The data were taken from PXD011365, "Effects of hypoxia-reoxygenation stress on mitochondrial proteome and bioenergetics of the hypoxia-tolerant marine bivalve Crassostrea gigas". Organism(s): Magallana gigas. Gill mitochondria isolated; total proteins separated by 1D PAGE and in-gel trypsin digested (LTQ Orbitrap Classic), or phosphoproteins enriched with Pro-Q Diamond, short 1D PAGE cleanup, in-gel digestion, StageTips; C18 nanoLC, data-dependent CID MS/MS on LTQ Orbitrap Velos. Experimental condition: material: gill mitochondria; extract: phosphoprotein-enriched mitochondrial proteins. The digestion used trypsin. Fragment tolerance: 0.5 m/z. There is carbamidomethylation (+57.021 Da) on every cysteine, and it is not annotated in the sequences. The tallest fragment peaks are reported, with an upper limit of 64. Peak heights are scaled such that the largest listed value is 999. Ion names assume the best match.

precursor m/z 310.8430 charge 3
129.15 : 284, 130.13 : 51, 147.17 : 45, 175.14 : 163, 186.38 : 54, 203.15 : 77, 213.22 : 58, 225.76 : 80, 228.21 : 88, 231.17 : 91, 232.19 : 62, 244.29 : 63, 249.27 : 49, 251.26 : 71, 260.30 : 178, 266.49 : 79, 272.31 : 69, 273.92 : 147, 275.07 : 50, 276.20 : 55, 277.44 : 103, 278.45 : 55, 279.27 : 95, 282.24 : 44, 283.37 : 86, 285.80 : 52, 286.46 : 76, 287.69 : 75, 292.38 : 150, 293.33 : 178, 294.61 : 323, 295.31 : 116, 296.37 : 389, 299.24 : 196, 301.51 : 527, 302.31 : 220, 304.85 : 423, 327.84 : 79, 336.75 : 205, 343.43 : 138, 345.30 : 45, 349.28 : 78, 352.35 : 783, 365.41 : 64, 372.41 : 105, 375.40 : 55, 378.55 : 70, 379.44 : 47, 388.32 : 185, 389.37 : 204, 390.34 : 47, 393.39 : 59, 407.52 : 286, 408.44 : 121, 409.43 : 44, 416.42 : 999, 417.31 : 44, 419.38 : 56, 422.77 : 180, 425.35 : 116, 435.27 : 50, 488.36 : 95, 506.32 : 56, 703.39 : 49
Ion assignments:
175.14	y1
228.21	b2
294.61	y4^2+
301.51	b5-H2O^2+
304.85	prec-H2O^3+
343.43	b3 or y5-H2O^2+
352.35	y5^2+
416.42	y6^2+
425.35	y3
506.32	b4
703.39	y5
Candidate: VKDYLHR, fairly high
Monoisotopic mass: 929.5083 Da; Precursor mass error: -1.2 ppm; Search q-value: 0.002; Precursor neutral mass: 929.507 Da